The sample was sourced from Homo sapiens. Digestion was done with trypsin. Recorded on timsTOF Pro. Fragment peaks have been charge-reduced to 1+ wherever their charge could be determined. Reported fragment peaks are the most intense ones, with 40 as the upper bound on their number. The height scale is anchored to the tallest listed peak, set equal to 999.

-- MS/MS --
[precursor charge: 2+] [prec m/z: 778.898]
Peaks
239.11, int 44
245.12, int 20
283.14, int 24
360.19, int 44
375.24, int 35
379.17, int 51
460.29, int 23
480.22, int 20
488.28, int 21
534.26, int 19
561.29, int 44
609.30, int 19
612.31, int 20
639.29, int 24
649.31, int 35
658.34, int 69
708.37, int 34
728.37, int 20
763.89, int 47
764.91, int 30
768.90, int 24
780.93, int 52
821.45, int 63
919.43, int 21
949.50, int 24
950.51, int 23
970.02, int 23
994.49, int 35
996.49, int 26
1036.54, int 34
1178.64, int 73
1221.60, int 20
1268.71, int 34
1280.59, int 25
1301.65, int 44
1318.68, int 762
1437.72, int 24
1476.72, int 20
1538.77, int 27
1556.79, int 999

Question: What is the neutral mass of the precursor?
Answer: Take the m/z, subtract 1.00728, multiply what remains by 2, and you get 1555.781 Da.

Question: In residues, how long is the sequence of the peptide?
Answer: 14 residues in total.

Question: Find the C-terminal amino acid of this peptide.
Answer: R = arginine.

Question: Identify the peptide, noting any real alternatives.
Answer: THPGQSQLFADLSR (prob. 99%)

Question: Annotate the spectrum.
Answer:
  239.11 b2
  245.12 y2-NH3
  283.14 int. PGQ
  375.24 y3
  534.26 b10^2
  561.29 y5
  708.37 y6
  728.37 y13^2
  821.45 y7
  949.50 y8
  996.49 b9
  1036.54 y9
  1221.60 y11
  1301.65 y12-NH3
  1318.68 y12
  1437.72 y13-H2O

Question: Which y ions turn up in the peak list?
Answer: y3, y5, y6, y7, y8, y9, y11, y12 and y13.